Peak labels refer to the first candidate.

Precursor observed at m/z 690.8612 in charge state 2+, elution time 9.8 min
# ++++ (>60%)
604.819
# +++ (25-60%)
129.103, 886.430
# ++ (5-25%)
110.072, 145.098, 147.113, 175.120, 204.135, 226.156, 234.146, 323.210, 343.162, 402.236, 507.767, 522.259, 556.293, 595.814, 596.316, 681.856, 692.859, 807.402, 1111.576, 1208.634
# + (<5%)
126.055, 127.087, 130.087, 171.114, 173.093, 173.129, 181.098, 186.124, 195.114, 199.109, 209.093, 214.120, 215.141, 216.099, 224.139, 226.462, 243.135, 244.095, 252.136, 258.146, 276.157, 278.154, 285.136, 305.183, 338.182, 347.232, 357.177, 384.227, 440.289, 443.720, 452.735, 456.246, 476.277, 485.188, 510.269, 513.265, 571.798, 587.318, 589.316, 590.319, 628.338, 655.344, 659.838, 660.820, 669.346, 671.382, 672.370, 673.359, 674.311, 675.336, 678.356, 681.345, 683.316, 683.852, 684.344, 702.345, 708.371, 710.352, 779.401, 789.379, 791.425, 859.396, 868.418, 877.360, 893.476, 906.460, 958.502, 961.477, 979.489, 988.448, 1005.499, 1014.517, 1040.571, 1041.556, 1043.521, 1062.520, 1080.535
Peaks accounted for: 129.103 -> y1-H2O, 130.087 -> y1-NH3, 145.098 -> a2, 147.113 -> y1, 171.114 -> int. TP-CO, 173.093 -> b2, 181.098 -> int. TP-H2O, 186.124 -> y2-H2O, 195.114 -> int. PP, 199.109 -> int. TP, 204.135 -> y2, 216.099 -> int. NE-CO, 226.156 -> int. PK, 244.095 -> int. NE, 252.136 -> b3-H2O, 305.183 -> y3, 323.210 -> int. PPK, 343.162 -> y7-NH3++, 384.227 -> y4-H2O, 402.236 -> y4, 443.720 -> y9++, 507.767 -> y10++, 513.265 -> y5-H2O, 556.293 -> y11++, 595.814 -> y12-H2O++, 596.316 -> y12-H2O++ isotope, 604.819 -> y12++, 655.344 -> y13++, 681.856 -> prec-H2O++, 702.345 -> y7, 789.379 -> y8, 868.418 -> y9-H2O, 886.430 -> y9, 961.477 -> b10-H2O, 979.489 -> b10, 1014.517 -> y10, 1111.576 -> y11, 1208.634 -> y12
Suggested sequence: ATPPKPSGNEPTGK
Estimated probability: 99%
Calculated mass: 1379.7045 Da
Mass error: +2.4 ppm
Matched intensity: 67%
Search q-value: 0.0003
Neutral mass: 1379.708 Da
Residues whose order the peaks leave open: G8-E10

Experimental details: The protease here was trypsin. Peptide fragmentation: HCD.